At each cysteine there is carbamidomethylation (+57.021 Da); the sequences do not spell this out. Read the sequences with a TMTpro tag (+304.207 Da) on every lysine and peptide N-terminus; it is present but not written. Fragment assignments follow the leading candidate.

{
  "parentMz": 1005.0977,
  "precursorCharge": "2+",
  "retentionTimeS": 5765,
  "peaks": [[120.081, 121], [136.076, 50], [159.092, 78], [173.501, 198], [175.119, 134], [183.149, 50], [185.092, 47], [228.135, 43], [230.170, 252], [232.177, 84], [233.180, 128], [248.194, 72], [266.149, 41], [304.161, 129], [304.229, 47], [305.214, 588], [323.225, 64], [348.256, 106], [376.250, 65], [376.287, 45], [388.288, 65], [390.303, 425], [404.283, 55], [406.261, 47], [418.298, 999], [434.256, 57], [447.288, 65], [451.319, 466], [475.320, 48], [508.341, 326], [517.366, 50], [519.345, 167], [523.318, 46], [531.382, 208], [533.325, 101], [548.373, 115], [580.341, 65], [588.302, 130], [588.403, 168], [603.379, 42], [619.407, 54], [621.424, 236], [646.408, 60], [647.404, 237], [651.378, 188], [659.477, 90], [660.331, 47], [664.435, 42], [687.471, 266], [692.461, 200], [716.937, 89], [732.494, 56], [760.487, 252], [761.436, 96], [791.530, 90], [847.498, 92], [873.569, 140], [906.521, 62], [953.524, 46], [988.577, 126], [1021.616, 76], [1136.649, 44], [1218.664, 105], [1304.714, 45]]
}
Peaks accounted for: 451.32 y1 | 508.34 y2 | 621.42 y3 | 692.46 y4 | 791.53 y5 | 1021.62 y7 | 1136.65 y8 | 418.30 b1 | 531.38 b2 | 588.40 b3 | 687.47 b4 | 988.58 b6 | 1218.66 b8 | 1304.71 y9-H2O | 390.30 a1 | 659.48 a4 | 159.09 imm(W) | 305.21 intact tag
Candidates:
- ILGVWDTEVALGK, firm
Mods: only the fixed ones | Chemical formula: C81[13C]14H155N17[15N]4O25 | Species: Rattus norvegicus | Precursor neutral mass: 2008.181 Da

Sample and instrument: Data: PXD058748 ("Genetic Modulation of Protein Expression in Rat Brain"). Organism of origin: Rattus norvegicus. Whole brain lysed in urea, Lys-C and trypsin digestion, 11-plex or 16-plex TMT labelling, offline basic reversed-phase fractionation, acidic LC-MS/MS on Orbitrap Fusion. Sample conditions: material: whole brain. Protein cleavage by trypsin. These are HCD spectra acquired on Orbitrap Fusion.